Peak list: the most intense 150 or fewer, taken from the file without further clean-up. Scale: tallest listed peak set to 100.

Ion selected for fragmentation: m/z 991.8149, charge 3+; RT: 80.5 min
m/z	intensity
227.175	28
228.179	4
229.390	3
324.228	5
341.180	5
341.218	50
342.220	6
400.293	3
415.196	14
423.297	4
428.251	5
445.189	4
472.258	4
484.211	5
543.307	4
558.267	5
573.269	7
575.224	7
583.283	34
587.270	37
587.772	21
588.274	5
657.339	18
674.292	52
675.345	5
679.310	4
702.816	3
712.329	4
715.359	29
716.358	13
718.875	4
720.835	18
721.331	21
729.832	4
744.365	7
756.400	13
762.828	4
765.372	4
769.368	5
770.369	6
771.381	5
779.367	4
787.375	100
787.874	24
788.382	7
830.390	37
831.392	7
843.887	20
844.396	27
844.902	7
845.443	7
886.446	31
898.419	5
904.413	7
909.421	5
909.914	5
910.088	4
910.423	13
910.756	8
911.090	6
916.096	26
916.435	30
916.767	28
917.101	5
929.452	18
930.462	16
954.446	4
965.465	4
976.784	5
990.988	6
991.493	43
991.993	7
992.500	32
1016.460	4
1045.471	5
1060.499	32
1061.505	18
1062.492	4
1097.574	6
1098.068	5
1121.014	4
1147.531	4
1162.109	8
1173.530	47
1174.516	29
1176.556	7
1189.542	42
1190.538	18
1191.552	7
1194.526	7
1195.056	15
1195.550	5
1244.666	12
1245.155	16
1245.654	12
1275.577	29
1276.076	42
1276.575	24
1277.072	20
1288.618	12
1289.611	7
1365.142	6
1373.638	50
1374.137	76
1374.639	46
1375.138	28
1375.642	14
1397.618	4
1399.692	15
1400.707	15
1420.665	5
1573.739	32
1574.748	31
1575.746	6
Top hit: ILPVYEQGSHFQPSTVEMVDGETSPPK as its M+1 isotope (0.90)
Modifications: none; Chemical formula: C132H202N32O44S; Calculated mass: 2971.4273 Da; Share of listed intensity explained: 55%; Source protein: DNA topoisomerase 3-alpha (TOP3A, Q13472); Position in protein: 490-516; Measured neutral mass: 2972.423 Da (M+1 peak)
What each peak is: 227.175 (b2+), 228.179 (b2+ 13C), 324.228 (b3+), 341.218 (y3+), 342.220 (y3+ 13C), 423.297 (b4+), 428.251 (y4+), 715.359 (y7+), 716.358 (y7+ 13C), 787.375 (y15++), 787.874 (y15++ 13C), 788.382 (y15++ 13C2), 830.390 (y8+), 831.392 (y8+ 13C), 916.096 (y25+++), 916.435 (y25+++ 13C), 916.767 (y25+++ 13C2), 917.101 (y25+++ 13C3), 929.452 (y9+), 930.462 (y9+ 13C), 1060.499 (y10+), 1061.505 (y10+ 13C), 1189.542 (y11+), 1190.538 (y11+ 13C), 1275.577 (y23++), 1276.076 (y23++ 13C), 1276.575 (y23++ 13C2), 1277.072 (y23++ 13C3), 1288.618 (y12+), 1289.611 (y12+ 13C), 1365.142 (b25++), 1373.638 (y25++), 1374.137 (y25++ 13C), 1374.639 (y25++ 13C2), 1375.138 (y25++ 13C3), 1399.692 (b12+), 1400.707 (b12+ 13C), 1573.739 (y15+), 1574.748 (y15+ 13C), 1575.746 (y15+ 13C2)

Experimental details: Sample organism: Homo sapiens. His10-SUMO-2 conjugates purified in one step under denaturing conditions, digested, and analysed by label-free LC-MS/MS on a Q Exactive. Sample details: strain: U2OS; treatment: hydroxyurea; time: 24 h; extract: His10-SUMO-2 conjugate purification (denaturing). Protease used: trypsin. The spectra were recorded with HCD fragmentation.